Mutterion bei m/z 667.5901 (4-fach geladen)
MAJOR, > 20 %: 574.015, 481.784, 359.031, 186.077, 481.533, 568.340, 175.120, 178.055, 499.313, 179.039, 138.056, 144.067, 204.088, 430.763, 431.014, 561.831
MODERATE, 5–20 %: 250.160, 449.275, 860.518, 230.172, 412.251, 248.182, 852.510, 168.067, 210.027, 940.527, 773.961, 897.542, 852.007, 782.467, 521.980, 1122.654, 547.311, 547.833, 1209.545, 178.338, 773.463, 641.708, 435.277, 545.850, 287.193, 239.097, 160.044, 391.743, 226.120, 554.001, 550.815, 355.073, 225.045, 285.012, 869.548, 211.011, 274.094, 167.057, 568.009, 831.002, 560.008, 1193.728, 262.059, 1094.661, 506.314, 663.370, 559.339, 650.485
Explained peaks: -
Peptide candidates: no peptide assigned

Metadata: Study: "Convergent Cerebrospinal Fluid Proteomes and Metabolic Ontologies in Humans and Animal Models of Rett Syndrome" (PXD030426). Organisms in this study: Homo sapiens and Rattus norvegicus. Cleaved with trypsin. Which instrument and fragmentation? Orbitrap Fusion Lumos and HCD.